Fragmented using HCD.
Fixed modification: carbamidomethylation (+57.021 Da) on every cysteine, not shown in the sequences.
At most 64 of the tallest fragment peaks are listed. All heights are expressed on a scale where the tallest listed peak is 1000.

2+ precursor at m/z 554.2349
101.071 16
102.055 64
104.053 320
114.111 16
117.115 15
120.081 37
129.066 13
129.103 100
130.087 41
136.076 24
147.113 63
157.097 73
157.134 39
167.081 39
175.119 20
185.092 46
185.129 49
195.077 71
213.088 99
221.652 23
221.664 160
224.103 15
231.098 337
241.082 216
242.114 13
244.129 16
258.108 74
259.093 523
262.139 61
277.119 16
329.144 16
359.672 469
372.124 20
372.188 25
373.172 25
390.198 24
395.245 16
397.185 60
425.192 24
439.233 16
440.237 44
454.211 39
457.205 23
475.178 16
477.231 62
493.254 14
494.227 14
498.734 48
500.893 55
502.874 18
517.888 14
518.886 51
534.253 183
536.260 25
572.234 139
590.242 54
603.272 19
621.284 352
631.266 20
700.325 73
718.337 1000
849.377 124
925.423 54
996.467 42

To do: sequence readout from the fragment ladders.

The precursor has m/z 554.2349 and charge 2+, which gives a neutral mass of 1106.455 Da.

With water plus a proton (19.018) as the starting point, the y ladder from the C-terminus reads:
y1 147.113: +128.095 = K
y2 262.139: +115.026 = D
y3 390.198: +128.059 = Q
y4 477.231: +87.033 = S
y5 534.253: +57.022 = G
y6 621.284: +87.031 = S
y7 718.337: +97.053 = P
y8 849.377: +131.040 = M
Beyond the last y ion, up to the whole peptide (MH+): 258.09 = possibly E + E

Reading, N- to C-terminus: {258.09}MPSGSQDK (unresolved stretches are given as masses).

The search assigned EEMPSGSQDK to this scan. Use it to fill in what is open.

- EE: calculated 258.085, observed 258.09
The peptide's calculated mass is 1106.455 Da.

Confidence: 0.99
Matched peaks: 101.071 imm. Q, 102.055 a1, 104.053 imm. M, 129.103 y1-H2O, 130.087 y1-NH3, 147.113 y1, 157.097 int. PS-CO, 167.081 int. PS-H2O, 185.092 int. PS, 224.103 int. PSG-H2O, 231.098 a2, 241.082 b2-H2O, 242.114 int. PSG, 244.129 y2-H2O, 259.093 b2, 262.139 y2, 329.144 int. PSGS, 359.672 y7(2+), 372.124 b3-H2O, 372.188 y3-H2O, 373.172 y3-NH3, 390.198 y3, 425.192 y8(2+), 457.205 int. PSGSQ, 477.231 y4, 534.253 y5, 572.234 int. PSGSQD, 603.272 y6-H2O, 621.284 y6, 700.325 y7-H2O, 718.337 y7, 849.377 y8